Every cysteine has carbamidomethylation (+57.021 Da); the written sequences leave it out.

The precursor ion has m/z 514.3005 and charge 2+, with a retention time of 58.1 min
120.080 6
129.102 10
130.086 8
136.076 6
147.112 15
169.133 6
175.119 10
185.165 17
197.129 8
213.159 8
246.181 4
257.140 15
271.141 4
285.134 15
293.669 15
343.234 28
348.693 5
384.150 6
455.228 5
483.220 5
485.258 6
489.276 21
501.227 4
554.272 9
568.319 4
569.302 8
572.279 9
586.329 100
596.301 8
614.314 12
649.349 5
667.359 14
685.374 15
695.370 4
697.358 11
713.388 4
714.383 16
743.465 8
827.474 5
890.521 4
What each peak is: y1 +K at 147.112; y2 +V at 246.181; y3 +P at 343.234; y7 at 743.465; y8 +F at 890.521; b2 +HF at 285.134; b4 +SI at 485.258; b5 +S at 572.279; b6 +I at 685.374; y1-H2O at 129.102; y1-NH3 at 130.086; b5-H2O at 554.272; b6-H2O at 667.359; a2 at 257.140; F immonium at 120.080
Call: HFSISIPVK, 99%
Elemental formula: C49H78N12O12 | Theoretical neutral mass: 1026.5862 Da | Error: +0.2 ppm | Bonds covered: 7 of 8 | Residues whose order the peaks leave open: S3-I4

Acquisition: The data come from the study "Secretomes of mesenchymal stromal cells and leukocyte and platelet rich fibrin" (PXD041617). Derived from Homo sapiens. Conditions of this sample: material: L-PRF conditioned medium; extract: conditioned medium, 3 kDa ultrafiltration. The peptides result from digestion with trypsin. Tandem mass spectra were obtained on LTQ Orbitrap Elite by means of HCD fragmentation.